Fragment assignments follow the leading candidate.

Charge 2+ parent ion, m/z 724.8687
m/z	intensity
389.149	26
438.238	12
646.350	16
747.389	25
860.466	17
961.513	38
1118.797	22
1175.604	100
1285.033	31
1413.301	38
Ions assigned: y6 646.350 | y7 747.389 | y8 860.466 | y9 961.513 | y11 1175.604 | b3 389.149
Best match: IC(cam)DVTLTELADAK
P(correct): 0.99
Chemical formula: C61H105N15O23S | Monoisotopic mass: 1447.7228 Da | Matched intensity: 68% | Backbone bonds with an ion: 6 of 12 | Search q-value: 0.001

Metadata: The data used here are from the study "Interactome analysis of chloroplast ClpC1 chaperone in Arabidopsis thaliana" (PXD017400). Taxonomy: Arabidopsis thaliana. In vivo substrate trapping of the chloroplast chaperone CLPC1 in Arabidopsis thaliana. Rosette leaf extracts from plants expressing STREPII-tagged CLPC1 wild type or a Walker B trap mutant were affinity purified and analysed by gel-slice LC-MS/MS to find enriched interactors. Experimental condition: material: rosette leaf, StrepTactin affinity eluate. Protease: trypsin. Spectra from Q Exactive.